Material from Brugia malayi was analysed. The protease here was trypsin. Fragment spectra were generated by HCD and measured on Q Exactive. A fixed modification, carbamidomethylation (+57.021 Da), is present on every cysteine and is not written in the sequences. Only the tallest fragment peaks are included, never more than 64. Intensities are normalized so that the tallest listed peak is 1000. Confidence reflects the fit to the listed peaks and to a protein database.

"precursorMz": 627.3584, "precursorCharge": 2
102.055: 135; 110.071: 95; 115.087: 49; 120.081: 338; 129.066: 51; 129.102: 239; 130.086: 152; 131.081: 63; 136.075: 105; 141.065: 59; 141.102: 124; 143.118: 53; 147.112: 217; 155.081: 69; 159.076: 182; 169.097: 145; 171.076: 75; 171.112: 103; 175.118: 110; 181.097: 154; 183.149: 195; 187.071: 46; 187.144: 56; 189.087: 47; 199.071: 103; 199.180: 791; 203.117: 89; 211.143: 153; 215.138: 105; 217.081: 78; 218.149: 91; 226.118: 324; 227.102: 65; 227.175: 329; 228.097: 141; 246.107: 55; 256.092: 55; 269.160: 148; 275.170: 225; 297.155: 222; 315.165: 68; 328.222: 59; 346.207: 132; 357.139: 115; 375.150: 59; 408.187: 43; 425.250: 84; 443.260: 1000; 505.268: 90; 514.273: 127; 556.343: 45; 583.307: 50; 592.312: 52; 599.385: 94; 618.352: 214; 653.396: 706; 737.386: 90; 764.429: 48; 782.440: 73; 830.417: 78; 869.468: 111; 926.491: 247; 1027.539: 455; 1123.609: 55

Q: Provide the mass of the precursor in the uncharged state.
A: 1252.702 Da, calculated as (m/z − 1.00728) × 2.

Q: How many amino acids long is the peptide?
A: It contains 13 residues.

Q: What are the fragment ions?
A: y5+ = 443.26 | a2+ = 199.18 | y7+ = 653.40 | y11+ = 1027.54 | b2+ = 227.18 | internal-PAG = 226.12 | y10+ = 926.49 | y1-H2O+ = 129.10 | y3+ = 275.17 | internal-PAGA = 297.16 | y1+ = 147.11 | parent-H2O++ = 618.35 | internal-PL-CO = 183.15 | internal-TG = 159.08 | internal-PL = 211.14 | y1-NH3+ = 130.09 | internal-PA = 169.10 | internal-TGS-H2O = 228.10 | imm. E = 102.06 | y4+ = 346.21 | y11++ = 514.27 | internal-PA-CO = 141.10 | y9+ = 869.47 | internal-LT = 215.14 | internal-SE-H2O = 199.07 | y2+ = 218.15 | y11-H2O++ = 505.27 | internal-SE = 217.08 | y8+ = 782.44 | internal-EP = 227.10 | internal-TG-CO = 131.08 | internal-TG-H2O = 141.07 | b3+ = 328.22 | internal-TGSE = 375.15 | internal-LT-CO = 187.14 | internal-TGS = 246.11 | internal-AG = 129.07 | b6-H2O+ = 583.31 | y8-H2O+ = 764.43 | internal-SE-CO = 189.09 | y6+ = 556.34

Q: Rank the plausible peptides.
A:
1. LLTGSEPLPAGAK - secure

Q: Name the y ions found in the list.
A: y1, y2, y3, y4, y5, y6, y7, y8, y9, y10 and y11.

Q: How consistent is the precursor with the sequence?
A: The theoretical m/z is 627.3586, which gives an error of -0.4 ppm.

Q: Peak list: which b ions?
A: b2 and b3.

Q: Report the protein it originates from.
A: Bm9393, isoform a (Bm9393, A0A0J9XRG8), residues 105 to 117 (other genes whose proteins hold it: 1).